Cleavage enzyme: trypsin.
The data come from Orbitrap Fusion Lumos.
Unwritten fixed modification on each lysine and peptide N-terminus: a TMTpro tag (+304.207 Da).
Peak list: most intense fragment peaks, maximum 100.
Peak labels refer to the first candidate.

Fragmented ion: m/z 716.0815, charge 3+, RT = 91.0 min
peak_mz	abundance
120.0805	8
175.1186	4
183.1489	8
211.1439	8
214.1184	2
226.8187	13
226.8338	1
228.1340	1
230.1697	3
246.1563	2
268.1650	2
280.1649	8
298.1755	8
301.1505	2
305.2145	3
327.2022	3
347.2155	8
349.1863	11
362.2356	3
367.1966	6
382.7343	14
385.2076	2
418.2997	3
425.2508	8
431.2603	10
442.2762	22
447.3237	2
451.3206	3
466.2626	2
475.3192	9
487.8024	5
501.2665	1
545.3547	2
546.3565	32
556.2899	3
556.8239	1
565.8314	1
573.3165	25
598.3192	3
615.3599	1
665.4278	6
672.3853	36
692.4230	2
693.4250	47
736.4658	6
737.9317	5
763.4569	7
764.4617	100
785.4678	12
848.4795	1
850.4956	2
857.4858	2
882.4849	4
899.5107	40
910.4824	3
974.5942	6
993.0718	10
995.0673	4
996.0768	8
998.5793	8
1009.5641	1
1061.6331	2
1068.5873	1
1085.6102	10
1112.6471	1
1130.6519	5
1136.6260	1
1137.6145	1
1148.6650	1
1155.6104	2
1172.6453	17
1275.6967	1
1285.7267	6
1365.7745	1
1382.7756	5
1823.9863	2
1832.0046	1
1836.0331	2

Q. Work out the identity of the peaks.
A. 175.1186 = y1; 246.1563 = y2; 442.2762 = y4; 573.3165 = y5; 672.3853 = y6; 785.4678 = y7; 899.5107 = y8; 998.5793 = y9; 1085.6102 = y10; 1172.6453 = y11; 1285.7267 = y12; 1382.7756 = y13; 362.2356 = b1; 475.3192 = b2; 546.3565 = b3; 693.4250 = b4; 764.4617 = b5; 974.5942 = b7; 1061.6331 = b8; 1148.6650 = b9; 425.2508 = y4-NH3; 556.2899 = y5-NH3; 882.4849 = y8-NH3; 1068.5873 = y10-NH3; 1155.6104 = y11-NH3; 1130.6519 = b9-H2O; 447.3237 = a2; 665.4278 = a4; 736.4658 = a5; 183.1489 = int. PL-CO; 211.1439 = int. PL; 214.1184 = int. VN; 228.1340 = int. NL; 268.1650 = int. PVA; 280.1649 = int. PLS-H2O; 298.1755 = int. PLS; 301.1505 = int. SVN; 327.2022 = int. VNL; 385.2076 = int. PLSS; 598.3192 = int. PLSSVN; 120.0805 = imm F; 305.2145 = whole tag

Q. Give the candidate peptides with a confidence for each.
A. GIAFAPLSSVNLVMPVAR 0.99

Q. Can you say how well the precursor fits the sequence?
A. Calculated m/z 716.0841 implies an error of -3.6 ppm.

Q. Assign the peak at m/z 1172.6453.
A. m/z 1172.6453 is due to y11, that is, the last 11 residues (SSVNLVMPVAR), charge 1+.

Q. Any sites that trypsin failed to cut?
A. No site was missed.